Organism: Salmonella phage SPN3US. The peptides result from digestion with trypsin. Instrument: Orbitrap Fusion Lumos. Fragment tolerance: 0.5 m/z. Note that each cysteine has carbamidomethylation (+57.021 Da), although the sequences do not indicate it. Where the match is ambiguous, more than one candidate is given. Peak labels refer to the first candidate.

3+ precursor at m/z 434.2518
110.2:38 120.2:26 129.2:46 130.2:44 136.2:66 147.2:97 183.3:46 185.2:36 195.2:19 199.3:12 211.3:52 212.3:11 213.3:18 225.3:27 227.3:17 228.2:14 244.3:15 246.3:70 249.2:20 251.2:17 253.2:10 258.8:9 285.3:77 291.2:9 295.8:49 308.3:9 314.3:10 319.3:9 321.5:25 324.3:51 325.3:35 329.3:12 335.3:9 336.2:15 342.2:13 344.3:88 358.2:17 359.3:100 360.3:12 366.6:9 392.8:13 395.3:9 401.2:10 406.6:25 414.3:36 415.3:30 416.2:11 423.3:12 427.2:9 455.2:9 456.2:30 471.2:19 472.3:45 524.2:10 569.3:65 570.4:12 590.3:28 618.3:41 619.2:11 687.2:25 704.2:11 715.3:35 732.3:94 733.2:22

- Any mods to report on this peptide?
  No, none to report.

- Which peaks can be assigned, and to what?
  147.2	y1 +K
246.3	y2 +V
359.3	y3 +I
472.3	y4 +I
285.3	y5 2+ +P
414.3	b3 +YLH
471.2	b4 +G
618.3	b5 +F
732.3	b6 +N
366.6	b6 2+
249.2	a2
569.3	y5 or y10 2+
110.2	H immonium
136.2	Y immonium
360.3	y3 M+1
619.2	b5 M+1
733.2	b6 M+1

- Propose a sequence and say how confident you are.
  YLHGFNPIIVK (confident, 99%)

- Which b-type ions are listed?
  b3, b4, b5 and b6.